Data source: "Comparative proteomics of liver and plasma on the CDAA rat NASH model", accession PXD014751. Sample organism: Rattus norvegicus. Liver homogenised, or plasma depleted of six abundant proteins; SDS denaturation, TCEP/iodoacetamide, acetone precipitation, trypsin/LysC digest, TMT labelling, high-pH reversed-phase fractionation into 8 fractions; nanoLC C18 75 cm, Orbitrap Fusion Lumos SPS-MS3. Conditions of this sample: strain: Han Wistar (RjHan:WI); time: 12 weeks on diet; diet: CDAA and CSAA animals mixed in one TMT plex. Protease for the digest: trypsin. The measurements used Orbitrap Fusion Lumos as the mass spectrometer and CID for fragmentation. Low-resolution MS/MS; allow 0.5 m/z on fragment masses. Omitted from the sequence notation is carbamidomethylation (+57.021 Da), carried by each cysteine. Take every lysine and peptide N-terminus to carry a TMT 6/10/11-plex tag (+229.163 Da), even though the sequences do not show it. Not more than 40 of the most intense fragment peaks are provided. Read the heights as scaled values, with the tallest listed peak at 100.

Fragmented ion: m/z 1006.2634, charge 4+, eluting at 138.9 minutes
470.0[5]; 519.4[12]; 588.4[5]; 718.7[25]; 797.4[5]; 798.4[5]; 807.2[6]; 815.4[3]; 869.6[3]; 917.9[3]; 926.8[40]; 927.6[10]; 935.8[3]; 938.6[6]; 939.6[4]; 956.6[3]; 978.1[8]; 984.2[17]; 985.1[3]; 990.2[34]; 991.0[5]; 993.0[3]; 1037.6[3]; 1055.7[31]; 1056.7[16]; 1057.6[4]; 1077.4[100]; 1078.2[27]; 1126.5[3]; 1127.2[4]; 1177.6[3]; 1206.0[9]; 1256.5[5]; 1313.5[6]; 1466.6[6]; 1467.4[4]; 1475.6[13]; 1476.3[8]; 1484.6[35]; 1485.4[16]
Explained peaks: {"1077.4": "y15++", "1126.5": "y16++ +V", "1206.0": "y18++ +GT", "1313.5": "y20++ +NT", "1484.6": "y24++", "990.2": "y24+++", "588.4": "b4", "869.6": "b7 +PIA", "956.6": "b8 +S", "1055.7": "b9 +V", "935.8": "b18++", "984.2": "b19++ +P", "1037.6": "b9-H2O", "926.8": "b18-H2O++", "1475.6": "y24-H2O++ or y24-NH3++", "1056.7": "b9 13C"}
Ranking:
#1 TVGTPIASVPGSTNTGTVPGPEKDSDSM(ox)ETEEK (0.90)
Intensity explained: 64%
Protein match: 26S proteasome non-ATPase regulatory subunit 1 (Psmd1, O88761)
Organism: Rattus norvegicus
Residues whose order the peaks leave open: T1-T4, P5-A7, P10-T13, N14-T15, G16-T17, G20-K33